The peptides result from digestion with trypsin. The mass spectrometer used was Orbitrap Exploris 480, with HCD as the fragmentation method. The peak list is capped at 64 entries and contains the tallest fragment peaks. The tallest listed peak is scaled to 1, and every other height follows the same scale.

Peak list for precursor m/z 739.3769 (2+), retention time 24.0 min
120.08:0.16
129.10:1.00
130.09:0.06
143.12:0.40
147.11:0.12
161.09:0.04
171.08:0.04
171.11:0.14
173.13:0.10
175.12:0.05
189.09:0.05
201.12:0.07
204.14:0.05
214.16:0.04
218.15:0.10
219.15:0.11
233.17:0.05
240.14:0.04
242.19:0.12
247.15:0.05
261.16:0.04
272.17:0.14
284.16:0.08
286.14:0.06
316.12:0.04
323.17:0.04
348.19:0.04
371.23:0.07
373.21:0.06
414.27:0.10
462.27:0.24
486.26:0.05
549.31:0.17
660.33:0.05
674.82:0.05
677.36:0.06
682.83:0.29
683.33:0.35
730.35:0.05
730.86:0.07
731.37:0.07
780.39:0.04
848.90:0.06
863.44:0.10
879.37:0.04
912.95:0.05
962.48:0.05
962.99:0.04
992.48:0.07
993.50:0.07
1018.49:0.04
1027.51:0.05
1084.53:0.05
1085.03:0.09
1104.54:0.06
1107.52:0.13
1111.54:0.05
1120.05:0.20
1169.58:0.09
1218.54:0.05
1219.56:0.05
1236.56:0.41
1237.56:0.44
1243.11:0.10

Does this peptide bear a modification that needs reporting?
No, nothing to report.

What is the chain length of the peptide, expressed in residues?
Length: 12 residues.

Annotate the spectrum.
147.11 -> y1 +K | 218.15 -> y2 +A | 462.27 -> y4 +PF | 549.31 -> y5 +S | 677.36 -> y6 +Q | 863.44 -> y7 +W | 992.48 -> y8 +E | 1107.52 -> y9 +D | 1236.56 -> y10 +E | 682.83 -> y11^2 +K | 242.19 -> b2 +IK | 371.23 -> b3 +E | 486.26 -> b4 +D | 129.10 -> y1-H2O | 130.09 -> y1-NH3 | 201.12 -> y2-NH3 | 348.19 -> y3-NH3 | 660.33 -> y6-NH3 | 1218.54 -> y10-H2O | 730.86 -> prec-NH3^2 | 120.08 -> imm F | 683.33 -> y11^2 iso1 | 1237.56 -> y10 iso1

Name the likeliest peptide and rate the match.
IKEDEWQSPFAK
ID confidence: almost certain
Other possibilities: n/a